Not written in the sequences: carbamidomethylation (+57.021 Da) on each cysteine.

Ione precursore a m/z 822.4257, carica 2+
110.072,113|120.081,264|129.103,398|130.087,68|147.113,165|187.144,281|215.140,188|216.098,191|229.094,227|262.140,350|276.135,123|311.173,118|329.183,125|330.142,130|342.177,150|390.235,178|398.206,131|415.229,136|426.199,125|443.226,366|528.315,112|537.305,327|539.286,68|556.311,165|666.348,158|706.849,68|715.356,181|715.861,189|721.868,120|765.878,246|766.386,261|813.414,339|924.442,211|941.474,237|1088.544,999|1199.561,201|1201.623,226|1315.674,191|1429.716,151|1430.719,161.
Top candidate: ITNNLFQFEFKDK
Certainty: 0.99
Modifications: none
Molecular formula: C77H114N18O22
Precursor mass error: +0.8 ppm
Cleavages seen: 12 of 12
Marked peaks: Imm-F at 120.081 | y1-H2O at 129.103 | y1-NH3 at 130.087 | y1 at 147.113 | a2 at 187.144 | b2 at 215.140 | internal-TN at 216.098 | internal-NN at 229.094 | y2 at 262.140 | internal-FQ at 276.135 | b3-H2O at 311.173 | b3 at 329.183 | internal-TNN at 330.142 | internal-NNL at 342.177 | y3 at 390.235 | y6-H2O 2+ at 398.206 | a4 at 415.229 | b4-NH3 at 426.199 | b4 at 443.226 | a5 at 528.315 | y4 at 537.305 | b5-NH3 at 539.286 | b5 at 556.311 | y5 at 666.348 | y11-NH3 2+ at 706.849 | y11 2+ at 715.356 | y11 2+ 13C at 715.861 | y12 2+ at 765.878 | y12 2+ 13C at 766.386 | y6 at 813.414 | y7-NH3 at 924.442 | y7 at 941.474 | y8 at 1088.544 | y9 at 1201.623 | y10 at 1315.674 | y11 at 1429.716 | y11 13C at 1430.719

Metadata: The biological material was derived from Homo sapiens. Proteolysis was carried out with trypsin. Fragmentation mode: HCD.